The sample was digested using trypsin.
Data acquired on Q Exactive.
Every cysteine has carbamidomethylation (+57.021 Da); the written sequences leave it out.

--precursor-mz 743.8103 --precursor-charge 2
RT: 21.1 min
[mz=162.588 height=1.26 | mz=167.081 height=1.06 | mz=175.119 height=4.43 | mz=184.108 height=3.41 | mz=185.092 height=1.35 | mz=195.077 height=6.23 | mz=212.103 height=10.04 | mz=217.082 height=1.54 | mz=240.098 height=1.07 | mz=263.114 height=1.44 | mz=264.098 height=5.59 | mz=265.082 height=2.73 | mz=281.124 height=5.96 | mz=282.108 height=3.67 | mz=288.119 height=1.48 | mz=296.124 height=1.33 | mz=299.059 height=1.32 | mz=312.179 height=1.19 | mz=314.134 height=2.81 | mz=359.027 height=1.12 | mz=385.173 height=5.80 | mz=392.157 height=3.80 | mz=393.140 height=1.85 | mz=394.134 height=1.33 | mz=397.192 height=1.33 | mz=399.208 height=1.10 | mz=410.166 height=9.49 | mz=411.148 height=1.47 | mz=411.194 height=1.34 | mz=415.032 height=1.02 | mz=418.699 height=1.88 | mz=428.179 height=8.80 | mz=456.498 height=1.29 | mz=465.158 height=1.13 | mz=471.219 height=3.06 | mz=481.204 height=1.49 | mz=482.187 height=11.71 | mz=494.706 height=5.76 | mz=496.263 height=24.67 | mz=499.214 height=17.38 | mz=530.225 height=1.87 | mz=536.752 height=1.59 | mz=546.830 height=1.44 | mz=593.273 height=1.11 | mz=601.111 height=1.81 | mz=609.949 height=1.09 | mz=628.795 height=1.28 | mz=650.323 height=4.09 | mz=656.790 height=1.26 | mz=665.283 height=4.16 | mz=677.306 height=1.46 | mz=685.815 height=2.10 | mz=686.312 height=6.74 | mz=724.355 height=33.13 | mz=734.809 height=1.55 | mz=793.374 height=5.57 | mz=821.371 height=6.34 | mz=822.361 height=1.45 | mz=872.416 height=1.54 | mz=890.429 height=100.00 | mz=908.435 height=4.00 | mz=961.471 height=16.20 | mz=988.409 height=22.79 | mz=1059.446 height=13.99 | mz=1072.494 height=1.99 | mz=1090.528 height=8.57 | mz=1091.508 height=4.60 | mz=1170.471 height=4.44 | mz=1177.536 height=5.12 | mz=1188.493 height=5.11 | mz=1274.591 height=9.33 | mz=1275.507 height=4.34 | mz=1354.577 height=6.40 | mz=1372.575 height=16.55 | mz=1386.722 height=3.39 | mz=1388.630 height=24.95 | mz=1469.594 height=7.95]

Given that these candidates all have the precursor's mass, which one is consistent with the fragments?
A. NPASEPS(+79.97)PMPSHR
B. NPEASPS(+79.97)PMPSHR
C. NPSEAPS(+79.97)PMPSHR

Candidate C, NPSEAPS(+79.97)PMPSHR.

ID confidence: 99%
Interpreted peaks: {"175.119": "y1", "312.179": "y2", "399.208": "y3", "496.263": "y4", "724.355": "y6", "988.409": "y8", "494.706": "y8^2", "1059.446": "y9", "530.225": "y9^2", "1188.493": "y10", "1275.507": "y11", "1372.575": "y12", "212.103": "b2", "428.179": "b4", "499.214": "b5", "793.374": "y7-H3PO4", "397.192": "y7-H3PO4^2", "890.429": "y8-H3PO4", "961.471": "y9-H3PO4", "1170.471": "y10-H2O", "1177.536": "y11-H3PO4", "1274.591": "y12-H3PO4", "1354.577": "y12-H2O", "195.077": "b2-NH3", "281.124": "b3-H2O", "282.108": "b3-NH3", "410.166": "b4-H2O", "411.148": "b4-NH3", "481.204": "b5-H2O", "482.187": "b5-NH3", "665.283": "b7-H3PO4", "184.108": "a2", "471.219": "a5", "734.809": "parent-H2O^2", "167.081": "int. PS-H2O", "185.092": "int. PS", "217.082": "int. SE", "288.119": "int. SEA", "296.124": "int. PSE-H2O", "314.134": "int. PSE", "385.173": "int. PSEA"}